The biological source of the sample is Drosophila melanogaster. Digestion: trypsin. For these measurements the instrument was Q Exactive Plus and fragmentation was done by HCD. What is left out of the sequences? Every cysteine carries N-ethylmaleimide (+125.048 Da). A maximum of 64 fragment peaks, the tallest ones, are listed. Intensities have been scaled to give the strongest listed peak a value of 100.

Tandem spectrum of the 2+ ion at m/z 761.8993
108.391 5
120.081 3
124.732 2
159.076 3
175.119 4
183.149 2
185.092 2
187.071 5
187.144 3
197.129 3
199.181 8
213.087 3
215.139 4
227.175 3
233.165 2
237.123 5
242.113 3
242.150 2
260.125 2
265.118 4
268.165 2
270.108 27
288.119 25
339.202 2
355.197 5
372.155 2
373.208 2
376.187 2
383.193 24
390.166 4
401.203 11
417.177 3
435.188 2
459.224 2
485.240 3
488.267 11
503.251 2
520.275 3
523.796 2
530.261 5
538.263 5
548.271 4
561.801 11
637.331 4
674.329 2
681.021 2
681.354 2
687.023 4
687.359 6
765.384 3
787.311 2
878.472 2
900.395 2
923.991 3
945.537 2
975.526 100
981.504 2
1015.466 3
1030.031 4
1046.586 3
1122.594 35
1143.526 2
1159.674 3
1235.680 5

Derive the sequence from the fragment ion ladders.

The precursor is at m/z 761.8993, its charge is 2+, and its neutral mass is 1521.784 Da.

y series from the C-terminal end, starting value H2O + H+ (19.018):
y1 175.119: +156.101 = R
y 538.263: +363.144 = an unresolved gap
y 637.331: +99.068 = V
y 765.384: +128.053 = Q
y 878.472: +113.088 = L/I
y 975.526: +97.054 = P
y 1122.594: +147.068 = F
y 1235.680: +113.086 = L/I
From the last y ion to the intact peptide (MH+): 287.11 = a gap consistent with T + W

Here is the b series, read from the N-terminus and starting from a proton (1.007):
b 187.071: +186.064 = a gap consistent with W, or A + D, or E + G
b 288.119: +101.048 = T
b 401.203: +113.084 = L/I
b 548.271: +147.068 = F

These steps get as far as <gap 186.064>TLFPLQV<gap 363.144>R, leaving the gaps open. I and L are not distinguished.

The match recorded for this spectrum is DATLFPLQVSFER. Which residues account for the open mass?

186.064 Da is DA, whose residues add up to 186.064.
363.144 Da is SFE, whose residues add up to 363.143.
Its calculated mass is 1521.783 Da, and the precursor gives 1521.784.

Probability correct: 99%
Peak annotations: immonium F 120.08, a2 159.08, y1 175.12, b2 187.07, int. TL-CO 187.14, int. TL-H2O 197.13, int. TL 215.14, int. LQ 242.15, a3 260.13, b3-H2O 270.11, b3 288.12, int. PLQ 339.20, a4 373.21, b4 401.20, y8++ 488.27, a5 520.28, b5-H2O 530.26, y4 538.26, b5 548.27, y9++ 561.80, y5 637.33, y6 765.38, y7 878.47, y8 975.53, y9 1122.59, y10 1235.68